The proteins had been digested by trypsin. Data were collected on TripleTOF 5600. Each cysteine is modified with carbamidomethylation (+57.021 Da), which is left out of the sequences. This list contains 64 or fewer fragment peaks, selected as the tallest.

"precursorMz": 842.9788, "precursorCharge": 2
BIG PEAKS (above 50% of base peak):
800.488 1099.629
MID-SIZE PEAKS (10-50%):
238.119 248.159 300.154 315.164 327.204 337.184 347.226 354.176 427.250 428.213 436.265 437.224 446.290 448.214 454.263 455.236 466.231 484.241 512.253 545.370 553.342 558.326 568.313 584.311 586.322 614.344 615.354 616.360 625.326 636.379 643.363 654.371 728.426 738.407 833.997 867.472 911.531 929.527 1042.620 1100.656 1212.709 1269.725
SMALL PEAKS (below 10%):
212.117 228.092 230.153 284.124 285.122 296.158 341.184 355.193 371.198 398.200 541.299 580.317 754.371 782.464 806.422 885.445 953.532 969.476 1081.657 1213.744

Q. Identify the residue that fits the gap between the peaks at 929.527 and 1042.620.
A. The step is 113.093; leucine or isoleucine (L/I) has residue mass 113.084 and matches it.

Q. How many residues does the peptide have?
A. A total of 18 residues.

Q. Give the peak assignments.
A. 800.49 [y8]; 1099.63 [y11]; 929.53 [y9]; 1042.62 [y10]; 454.26 [internal PGTVV]; 248.16 [y2]; 347.23 [y3]; 446.29 [y4]; 1269.73 [y13]; 911.53 [y9-H2O]; 545.37 [y5]; 568.31 [b7-H2O]; 738.41 [b9-H2O]; 558.33 [a7]; 867.47 [b10-H2O]; 625.33 [b8-H2O]; 586.32 [b7]; 1212.71 [y12]; 315.16 [internal SGGL]; 300.15 [internal GLE]; 341.18 [b4-H2O]; 284.12 [internal EPG]; 398.20 [b5-H2O]; 355.19 [internal PGTV]; 782.46 [y8-H2O]; 230.15 [y2-H2O]; 885.45 [b10]

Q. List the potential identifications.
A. IGTSGGLGLEPGTVVVTK
Confidence in the match: 99%
Alternatives: -